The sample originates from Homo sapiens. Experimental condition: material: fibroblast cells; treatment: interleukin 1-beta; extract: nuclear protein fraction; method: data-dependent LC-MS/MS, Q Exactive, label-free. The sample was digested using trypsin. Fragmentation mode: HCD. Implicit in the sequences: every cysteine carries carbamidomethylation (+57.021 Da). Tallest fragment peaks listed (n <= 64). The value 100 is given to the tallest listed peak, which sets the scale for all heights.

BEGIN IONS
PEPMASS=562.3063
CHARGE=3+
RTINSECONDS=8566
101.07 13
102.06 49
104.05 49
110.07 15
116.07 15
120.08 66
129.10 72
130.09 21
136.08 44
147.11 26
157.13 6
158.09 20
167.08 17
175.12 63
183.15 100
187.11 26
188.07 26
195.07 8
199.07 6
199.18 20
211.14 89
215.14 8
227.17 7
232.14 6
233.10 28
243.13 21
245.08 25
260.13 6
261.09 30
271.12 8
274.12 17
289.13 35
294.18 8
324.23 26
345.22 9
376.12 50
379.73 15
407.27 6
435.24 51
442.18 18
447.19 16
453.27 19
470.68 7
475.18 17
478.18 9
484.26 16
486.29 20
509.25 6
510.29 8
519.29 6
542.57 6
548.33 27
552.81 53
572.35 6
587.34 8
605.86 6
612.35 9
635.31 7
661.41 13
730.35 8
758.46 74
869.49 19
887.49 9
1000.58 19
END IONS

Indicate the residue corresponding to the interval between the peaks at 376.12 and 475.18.
It works out to 99.06, which fits valine (V) (residue mass 99.07).

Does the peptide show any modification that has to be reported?
No, none.

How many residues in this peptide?
14 residues.

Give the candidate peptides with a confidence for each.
{"MEDVPLLEPLICKK": "99%"}

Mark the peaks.
102.06: imm(E)
104.05: imm(M)
129.10: y1-H2O
130.09: y1-NH3
147.11: y1
233.10: a2
261.09: b2
324.23: int PLL
376.12: b3
379.73: y6++
435.24: y3
447.19: a4
453.27: int PLLE
475.18: b4
484.26: int PLIC
548.33: y4
605.86: y10++
612.35: int PLICK
661.41: y5
758.46: y6
869.49: y7-H2O
887.49: y7
1000.58: y8

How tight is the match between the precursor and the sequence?
Taking 562.3053 as the calculated m/z, the error equals +1.8 ppm.

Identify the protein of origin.
WD repeat-containing protein 20 (WDR20, Q8TBZ3), residues 517 to 530.